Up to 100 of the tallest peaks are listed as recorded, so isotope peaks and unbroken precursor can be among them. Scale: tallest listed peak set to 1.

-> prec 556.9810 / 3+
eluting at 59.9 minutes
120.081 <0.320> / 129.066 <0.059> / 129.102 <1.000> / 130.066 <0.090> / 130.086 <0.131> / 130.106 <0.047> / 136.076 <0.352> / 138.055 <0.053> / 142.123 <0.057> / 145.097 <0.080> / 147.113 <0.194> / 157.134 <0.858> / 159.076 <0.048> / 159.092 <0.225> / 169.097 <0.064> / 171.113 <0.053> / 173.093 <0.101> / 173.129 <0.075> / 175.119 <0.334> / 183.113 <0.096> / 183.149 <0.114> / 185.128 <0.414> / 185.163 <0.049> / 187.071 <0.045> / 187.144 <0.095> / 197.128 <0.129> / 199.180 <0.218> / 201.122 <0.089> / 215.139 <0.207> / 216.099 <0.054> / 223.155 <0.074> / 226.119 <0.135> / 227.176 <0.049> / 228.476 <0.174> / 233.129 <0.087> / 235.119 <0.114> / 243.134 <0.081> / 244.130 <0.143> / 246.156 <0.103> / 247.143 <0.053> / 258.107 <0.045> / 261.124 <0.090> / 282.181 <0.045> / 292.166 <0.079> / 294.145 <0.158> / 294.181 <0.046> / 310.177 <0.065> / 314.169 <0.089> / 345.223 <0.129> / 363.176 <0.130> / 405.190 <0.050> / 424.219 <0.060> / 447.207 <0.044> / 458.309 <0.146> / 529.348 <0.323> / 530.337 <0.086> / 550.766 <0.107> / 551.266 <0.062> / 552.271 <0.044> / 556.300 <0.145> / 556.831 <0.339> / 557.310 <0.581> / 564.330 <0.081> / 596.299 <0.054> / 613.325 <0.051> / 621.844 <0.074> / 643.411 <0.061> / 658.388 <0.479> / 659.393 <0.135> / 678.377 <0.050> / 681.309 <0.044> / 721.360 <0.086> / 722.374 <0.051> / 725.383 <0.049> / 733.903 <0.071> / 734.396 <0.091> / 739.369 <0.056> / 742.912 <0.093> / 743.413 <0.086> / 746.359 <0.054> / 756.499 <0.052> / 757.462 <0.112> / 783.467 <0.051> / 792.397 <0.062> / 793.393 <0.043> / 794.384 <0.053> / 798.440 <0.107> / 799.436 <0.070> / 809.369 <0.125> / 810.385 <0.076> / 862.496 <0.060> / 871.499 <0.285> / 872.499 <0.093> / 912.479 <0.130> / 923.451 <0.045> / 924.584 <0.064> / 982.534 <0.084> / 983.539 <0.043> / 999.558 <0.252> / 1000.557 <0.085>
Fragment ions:
ion	m/z
y1 +R	175.119
y2 +A	246.156
y3 +V	345.223
y4 +L	458.309
y5 +A	529.348
y6 +E	658.388
y7 +V	757.462
y8 +N	871.499
y9 +Q	999.558
y10++ +K	564.330
y11++ +D	621.844
y13++ +EI	742.912
b2 +AL	185.128
b3 +E	314.169
b7	798.440
b8 +N	912.479
y9-NH3	982.534
y11-NH3++	613.325
y13-H2O++	733.903
y13-NH3++	734.396
a2	157.134
y6 M+1	659.393
y13++ M+1	743.413
b7 M+1	799.436
y8 M+1	872.499
y9-NH3 M+1	983.539
y9 M+1	1000.557
Possible identities: {"ALEIDKQNVEALVAR": "confident, 99%"}
Monoisotopic mass: 1667.9206 Da; Backbone bonds with an ion: 13 of 14; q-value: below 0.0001; From protein: Tetratricopeptide repeat protein 14 (TTC14, Q96N46); Residues: 333-347; Taxon: Homo sapiens; Measured neutral mass: 1667.921 Da; Order not shown by the fragments: A1-L2

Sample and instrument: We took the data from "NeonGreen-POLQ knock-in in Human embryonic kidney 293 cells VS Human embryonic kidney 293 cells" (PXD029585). The sample comes from Homo sapiens. The sample: strain: HEK-293T; material: nuclear extract; extract: mNeonGreen-Trap immunoprecipitation. enzyme=trypsin. Instrument: Orbitrap Exploris 480; fragmentation: HCD.